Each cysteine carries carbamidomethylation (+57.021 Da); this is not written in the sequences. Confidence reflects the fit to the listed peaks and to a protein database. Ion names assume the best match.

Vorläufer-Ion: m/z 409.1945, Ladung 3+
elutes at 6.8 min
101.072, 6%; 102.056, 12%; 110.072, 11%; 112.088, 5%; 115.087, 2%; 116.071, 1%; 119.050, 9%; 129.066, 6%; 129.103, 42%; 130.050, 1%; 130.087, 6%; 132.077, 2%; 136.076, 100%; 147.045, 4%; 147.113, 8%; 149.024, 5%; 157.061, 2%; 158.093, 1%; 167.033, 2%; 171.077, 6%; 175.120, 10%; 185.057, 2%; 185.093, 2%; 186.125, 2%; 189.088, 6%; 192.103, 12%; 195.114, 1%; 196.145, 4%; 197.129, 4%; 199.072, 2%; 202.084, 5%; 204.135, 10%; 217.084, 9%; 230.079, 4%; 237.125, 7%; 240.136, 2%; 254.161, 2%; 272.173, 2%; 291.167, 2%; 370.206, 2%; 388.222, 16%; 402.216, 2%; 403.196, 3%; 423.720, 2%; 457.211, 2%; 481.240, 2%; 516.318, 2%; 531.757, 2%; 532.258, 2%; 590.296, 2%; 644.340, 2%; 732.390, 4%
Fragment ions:
- 147.113: y1
- 204.135: y2
- 291.167: y3
- 388.222: y4
- 516.318: y5
- 732.390: y7
- 423.720: y8++
- 531.757: y10++
- 129.103: y1-H2O
- 130.087: y1-NH3
- 186.125: y2-H2O
- 370.206: y4-H2O
- 237.125: a2
- 403.196: prec-H2O+++
- 185.093: internal PS
- 189.088: internal TD-CO
- 199.072: internal TD-H2O
- 202.084: internal NS
- 217.084: internal TD
- 230.079: internal DN
- 102.056: immonium E
- 136.076: immonium Y
- 532.258: y10++ M+1
Possible peptides:
  YTDNSEKPSGK, 99%
Molecular formula: C51H80N14O21; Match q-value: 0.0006; Protein's organism: Homo sapiens; Residues whose order the peaks leave open: T2-D3, S5-E6

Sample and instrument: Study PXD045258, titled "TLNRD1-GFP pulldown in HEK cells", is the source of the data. This sample is of Homo sapiens origin. Recorded for this sample: strain: HEK293T; material: cell lysate; genotype: transient expression of GFP-TLNRD1; treatment: GFP-TLNRD1 bait; medium: DMEM with 10% fetal bovine serum; extract: GFP-Trap pulldown. The protease here was trypsin. Mass spectrometer Orbitrap Fusion Lumos, fragmentation HCD.